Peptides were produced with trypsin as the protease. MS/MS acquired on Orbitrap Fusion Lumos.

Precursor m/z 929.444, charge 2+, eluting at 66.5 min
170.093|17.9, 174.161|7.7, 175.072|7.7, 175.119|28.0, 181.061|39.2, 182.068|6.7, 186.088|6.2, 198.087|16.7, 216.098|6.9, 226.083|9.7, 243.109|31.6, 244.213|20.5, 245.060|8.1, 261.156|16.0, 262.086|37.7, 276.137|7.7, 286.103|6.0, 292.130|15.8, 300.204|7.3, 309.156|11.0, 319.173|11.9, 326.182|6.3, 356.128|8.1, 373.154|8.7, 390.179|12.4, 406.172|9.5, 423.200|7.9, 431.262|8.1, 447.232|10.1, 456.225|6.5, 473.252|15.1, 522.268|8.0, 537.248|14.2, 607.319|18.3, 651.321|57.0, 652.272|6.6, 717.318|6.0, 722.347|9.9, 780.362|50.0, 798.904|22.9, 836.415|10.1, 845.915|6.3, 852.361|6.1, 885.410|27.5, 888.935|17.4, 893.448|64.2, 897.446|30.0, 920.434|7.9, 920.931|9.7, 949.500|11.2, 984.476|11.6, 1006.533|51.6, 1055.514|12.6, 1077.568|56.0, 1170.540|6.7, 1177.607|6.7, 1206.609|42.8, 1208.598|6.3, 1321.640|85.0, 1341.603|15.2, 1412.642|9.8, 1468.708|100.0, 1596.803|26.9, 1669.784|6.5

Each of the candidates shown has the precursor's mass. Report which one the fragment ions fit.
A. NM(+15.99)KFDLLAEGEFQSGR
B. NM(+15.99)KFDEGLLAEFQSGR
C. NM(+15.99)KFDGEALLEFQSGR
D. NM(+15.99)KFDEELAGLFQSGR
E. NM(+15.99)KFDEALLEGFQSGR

E, namely NM(+15.99)KFDEALLEGFQSGR.

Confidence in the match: 0.99
Ion assignments: {"y1": 175.119, "b2-CH4SO": 198.087, "int QS": 216.098, "b2-NH3": 245.060, "b2": 262.086, "int M(+15.99)K": 276.137, "y3": 319.173, "b3-CH4SO": 326.182, "b3-NH3": 373.154, "b3": 390.179, "y4": 447.232, "b4-CH4SO": 473.252, "b4": 537.248, "y6": 651.321, "b5": 652.272, "b6-CH4SO": 717.318, "y7": 780.362, "y14++": 798.904, "b7": 852.361, "y8": 893.448, "precursor-CH4SO++": 897.446, "precursor-H2O++": 920.434, "precursor-NH3++": 920.931, "y9": 1006.533, "y10": 1077.568, "y11": 1206.609, "y12": 1321.640, "y13": 1468.708, "y14": 1596.803}
Probably mixed in: SSEGAAAAM(+15.99)SHTGSLAGNDAVYDAVFDR, 3+, precursor 929.42. Ions: b2 175.072, y5 607.319, y6 722.347, y7 885.410, y8 984.476, y9 1055.514, y10 1170.540, y12 1341.603, y13 1412.642, y16 1669.784